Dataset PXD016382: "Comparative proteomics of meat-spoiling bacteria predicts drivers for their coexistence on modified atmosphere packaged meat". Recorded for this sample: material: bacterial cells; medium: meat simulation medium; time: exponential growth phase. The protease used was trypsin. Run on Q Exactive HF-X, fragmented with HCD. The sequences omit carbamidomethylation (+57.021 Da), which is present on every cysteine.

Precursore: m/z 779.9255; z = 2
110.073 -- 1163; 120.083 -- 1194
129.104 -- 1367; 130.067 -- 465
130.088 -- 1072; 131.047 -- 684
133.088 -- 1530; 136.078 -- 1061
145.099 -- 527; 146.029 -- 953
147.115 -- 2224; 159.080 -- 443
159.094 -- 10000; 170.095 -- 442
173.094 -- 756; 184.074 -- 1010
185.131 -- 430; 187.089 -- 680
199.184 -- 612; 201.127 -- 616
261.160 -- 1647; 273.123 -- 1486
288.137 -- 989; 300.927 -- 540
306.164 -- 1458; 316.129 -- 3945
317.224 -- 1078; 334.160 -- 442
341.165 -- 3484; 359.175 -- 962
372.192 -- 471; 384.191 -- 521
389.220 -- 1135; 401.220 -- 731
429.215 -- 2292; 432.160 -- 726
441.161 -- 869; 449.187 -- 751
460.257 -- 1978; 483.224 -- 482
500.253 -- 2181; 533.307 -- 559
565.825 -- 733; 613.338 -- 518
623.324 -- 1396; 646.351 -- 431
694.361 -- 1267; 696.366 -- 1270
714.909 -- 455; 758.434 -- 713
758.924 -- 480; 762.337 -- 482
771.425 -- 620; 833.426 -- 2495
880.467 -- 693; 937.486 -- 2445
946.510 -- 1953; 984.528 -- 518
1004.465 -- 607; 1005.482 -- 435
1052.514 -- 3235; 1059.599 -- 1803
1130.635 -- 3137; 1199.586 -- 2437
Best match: (carb)-SANIALIHYTDGIK (highly likely)
Chemical formula: C69H111N19O22
Calculated monoisotopic mass: 1557.8151 Da
Error: +13.7 ppm
Bonds covered: 9 of 13
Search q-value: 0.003
Stretches of unproven order: A2-N3, Y9-D11, G12-I13
Ion assignments:
ion	m/z
y_1	147.115
y_3	317.224
y_6	696.366
y_7	833.426
y_8	946.510
y_9	1059.599
y_10	1130.635
y_10^2	565.825
y_13^2	714.909
b_1	131.047
b_3	316.129
b_4	429.215
b_5	500.253
b_6	613.338
y_1-18	129.104
y_1-17	130.088
b_2-18	184.074
b_5-17	483.224
a_3	288.137
a_4	401.220
Imm-H	110.073
Imm-Y	136.078